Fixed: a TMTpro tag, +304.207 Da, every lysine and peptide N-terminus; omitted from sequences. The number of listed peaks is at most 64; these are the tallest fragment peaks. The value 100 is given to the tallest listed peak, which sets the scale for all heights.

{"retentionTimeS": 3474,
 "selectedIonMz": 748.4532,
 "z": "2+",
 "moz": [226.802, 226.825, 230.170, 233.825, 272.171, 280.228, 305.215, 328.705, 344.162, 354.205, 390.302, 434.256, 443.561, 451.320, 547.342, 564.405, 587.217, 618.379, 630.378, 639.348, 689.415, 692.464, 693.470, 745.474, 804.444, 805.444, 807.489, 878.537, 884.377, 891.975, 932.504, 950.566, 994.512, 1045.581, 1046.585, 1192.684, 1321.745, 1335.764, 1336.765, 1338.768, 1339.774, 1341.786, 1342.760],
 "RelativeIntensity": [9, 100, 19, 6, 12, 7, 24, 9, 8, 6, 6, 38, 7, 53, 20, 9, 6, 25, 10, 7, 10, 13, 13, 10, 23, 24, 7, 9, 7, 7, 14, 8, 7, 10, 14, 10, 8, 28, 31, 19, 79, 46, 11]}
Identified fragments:
y1 451.320
y2 564.405
y3 692.464
y4 807.489
b1 434.256
b2 547.342
b3 618.379
b4 689.415
b5 804.444
b6 932.504
b7 1045.581
intact tag 305.215
Assignment: ELAADQLK (85%); or ELAADQIK (10%)
The I/L forms fit the peaks equally well.
Elemental formula: C54[13C]14H116N12[15N]4O20; Intensity explained: 31%; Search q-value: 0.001; Protein: EF-hand domain-containing protein (Bd2414, Q6MKH7); Protein's organism: Bdellovibrio bacteriovorus

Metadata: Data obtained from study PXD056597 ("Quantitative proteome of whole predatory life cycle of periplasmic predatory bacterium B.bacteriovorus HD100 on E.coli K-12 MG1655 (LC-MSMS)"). Sampled organism(s): Bdellovibrio bacteriovorus HD100. The protease used was trypsin. The mass spectrometer used for acquisition was Orbitrap Fusion Lumos.